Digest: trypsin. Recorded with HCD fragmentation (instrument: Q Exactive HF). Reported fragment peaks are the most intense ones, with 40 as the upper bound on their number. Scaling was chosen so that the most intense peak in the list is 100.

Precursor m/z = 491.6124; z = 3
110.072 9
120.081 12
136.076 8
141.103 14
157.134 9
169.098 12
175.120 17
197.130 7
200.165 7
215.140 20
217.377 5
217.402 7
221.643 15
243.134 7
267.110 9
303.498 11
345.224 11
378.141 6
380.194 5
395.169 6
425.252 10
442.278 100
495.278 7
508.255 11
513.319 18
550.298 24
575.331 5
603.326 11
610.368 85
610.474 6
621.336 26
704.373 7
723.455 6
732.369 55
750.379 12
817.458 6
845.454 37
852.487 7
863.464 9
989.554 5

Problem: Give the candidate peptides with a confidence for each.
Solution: ELLQHELPAPAVR
Match confidence: very high
Alternatives: n/a

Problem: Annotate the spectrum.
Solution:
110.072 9 imm(H)
120.081 12 unassigned
136.076 8 unassigned
141.103 14 internal PA-CO
157.134 9 unassigned
169.098 12 internal PA
175.120 17 y1
197.130 7 unassigned
200.165 7 unassigned
215.140 20 a2
217.377 5 unassigned
217.402 7 unassigned
221.643 15 y4²⁺
243.134 7 b2
267.110 9 internal HE
303.498 11 unassigned
345.224 11 y3
378.141 6 unassigned
380.194 5 internal HEL
395.169 6 internal QHE
425.252 10 y4-NH3
442.278 100 y4
495.278 7 y9²⁺
508.255 11 internal LQHE
513.319 18 y5
550.298 24 unassigned
575.331 5 unassigned
603.326 11 b5-H2O
610.368 85 y6
610.474 6 unassigned
621.336 26 b5
704.373 7 unassigned
723.455 6 y7
732.369 55 b6-H2O
750.379 12 b6
817.458 6 unassigned
845.454 37 b7-H2O
852.487 7 unassigned
863.464 9 b7
989.554 5 y9

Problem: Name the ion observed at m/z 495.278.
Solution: Identity of m/z 495.278: y9²⁺ - the last 9 residues (HELPAPAVR), charge 2+.

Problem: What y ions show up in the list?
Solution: y1, y3, y4, y5, y6, y7 and y9.

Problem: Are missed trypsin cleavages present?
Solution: None.